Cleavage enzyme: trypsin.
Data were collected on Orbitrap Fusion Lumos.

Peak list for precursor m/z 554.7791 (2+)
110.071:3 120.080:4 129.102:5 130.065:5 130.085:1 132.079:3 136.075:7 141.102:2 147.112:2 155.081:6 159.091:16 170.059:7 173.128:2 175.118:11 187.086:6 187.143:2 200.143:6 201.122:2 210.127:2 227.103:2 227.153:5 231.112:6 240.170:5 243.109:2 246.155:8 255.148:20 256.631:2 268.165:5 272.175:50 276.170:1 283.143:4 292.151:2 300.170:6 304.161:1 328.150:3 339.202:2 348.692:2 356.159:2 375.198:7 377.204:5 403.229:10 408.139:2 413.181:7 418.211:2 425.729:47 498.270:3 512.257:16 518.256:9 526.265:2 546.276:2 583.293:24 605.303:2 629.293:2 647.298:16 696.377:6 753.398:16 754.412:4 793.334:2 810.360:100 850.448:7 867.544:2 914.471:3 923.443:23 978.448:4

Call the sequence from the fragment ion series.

The neutral mass is 1107.544 Da for the 2+ precursor at m/z 554.7791.

y series, read from the C-terminus, beginning at water plus a proton (19.018):
y1 175.118: +156.100 = R
y2 246.155: +71.037 = A
y3 375.198: +129.043 = E
y4 512.257: +137.059 = H
y5 583.293: +71.036 = A
y6 696.377: +113.084 = L/I
y7 753.398: +57.021 = G
y8 850.448: +97.050 = P
MH+ - last y ion: 258.10 = maybe E + E

We read the b series from the N-terminus, starting from a proton (1.007):
b? 356.159: +355.152 = a gap (residues unknown)
b? 413.181: +57.022 = G
b? 526.265: +113.084 = L/I

Putting the steps together: {258.10}PGLAHEAR. This is not a full sequence. L stands for leucine or isoleucine, which have the same mass.

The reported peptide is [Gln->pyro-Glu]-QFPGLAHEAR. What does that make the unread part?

The gap of 258.10 is [Gln->pyro-Glu]-QF, calculated 258.100.
Peptide mass: 1107.546 Da (calculated).

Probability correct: 99%
Labelled peaks:
425.729	y8²⁺
583.293	y5
512.257	y4
753.398	y7
175.118	y1
246.155	y2
850.448	y8
413.181	b4
375.198	y3
231.112	a2
696.377	y6
377.204	y7²⁺
268.165	PGL internal
120.080	imm. F
283.143	y5-H2O²⁺
110.071	imm. H
498.270	a5
339.202	PGLA internal
356.159	b3
605.303	PGLAHE internal
526.265	b5
348.692	y6²⁺
292.151	y5²⁺